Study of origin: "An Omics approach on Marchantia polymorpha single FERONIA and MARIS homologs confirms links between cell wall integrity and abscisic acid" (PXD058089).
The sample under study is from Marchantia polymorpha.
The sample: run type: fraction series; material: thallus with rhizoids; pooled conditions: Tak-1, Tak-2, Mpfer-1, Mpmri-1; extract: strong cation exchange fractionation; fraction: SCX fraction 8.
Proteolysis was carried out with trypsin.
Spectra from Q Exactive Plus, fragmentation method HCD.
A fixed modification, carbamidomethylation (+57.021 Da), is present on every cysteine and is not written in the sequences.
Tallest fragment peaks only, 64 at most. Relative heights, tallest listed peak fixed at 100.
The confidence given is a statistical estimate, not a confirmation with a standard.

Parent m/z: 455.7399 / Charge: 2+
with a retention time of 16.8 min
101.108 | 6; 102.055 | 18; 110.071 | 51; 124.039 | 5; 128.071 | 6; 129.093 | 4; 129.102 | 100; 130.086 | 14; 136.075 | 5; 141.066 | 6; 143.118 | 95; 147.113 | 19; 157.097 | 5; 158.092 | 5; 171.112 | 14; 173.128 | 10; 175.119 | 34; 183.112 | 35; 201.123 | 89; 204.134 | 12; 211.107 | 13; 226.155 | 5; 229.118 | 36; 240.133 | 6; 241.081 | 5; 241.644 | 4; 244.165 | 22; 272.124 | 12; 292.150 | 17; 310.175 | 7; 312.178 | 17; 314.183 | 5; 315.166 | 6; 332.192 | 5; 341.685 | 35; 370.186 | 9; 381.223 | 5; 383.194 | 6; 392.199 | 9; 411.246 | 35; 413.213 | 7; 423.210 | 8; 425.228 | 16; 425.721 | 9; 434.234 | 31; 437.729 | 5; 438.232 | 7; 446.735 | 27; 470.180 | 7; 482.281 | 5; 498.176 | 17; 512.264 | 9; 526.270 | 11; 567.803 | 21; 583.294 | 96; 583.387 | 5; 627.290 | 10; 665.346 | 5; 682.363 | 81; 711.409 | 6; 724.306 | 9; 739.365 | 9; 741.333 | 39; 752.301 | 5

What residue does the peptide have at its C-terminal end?
Arginine [R].

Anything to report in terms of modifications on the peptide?
No modifications to list.

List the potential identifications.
{"EVVGDVHR": 0.99}

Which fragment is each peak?
102.06 = a1+ | 110.07 = imm(H) | 129.10 = internal VG-CO | 157.10 = internal VG | 158.09 = y1-NH3+ | 175.12 = y1+ | 201.12 = a2+ | 211.11 = b2-H2O+ | 229.12 = b2+ | 272.12 = internal VGD | 292.15 = y5++ | 310.18 = b3-H2O+ | 312.18 = y2+ | 341.69 = y6++ | 411.25 = y3+ | 446.74 = precursor-H2O++ | 526.27 = y4+ | 583.29 = y5+ | 682.36 = y6+
Likely also present: GINDMHPK (2+, m/z 456.22): 147.11 = y1+ | 171.11 = b2+ | 244.17 = y2+ | 381.22 = y3+ | 512.26 = y4+ | 627.29 = y5+ | 741.33 = y6+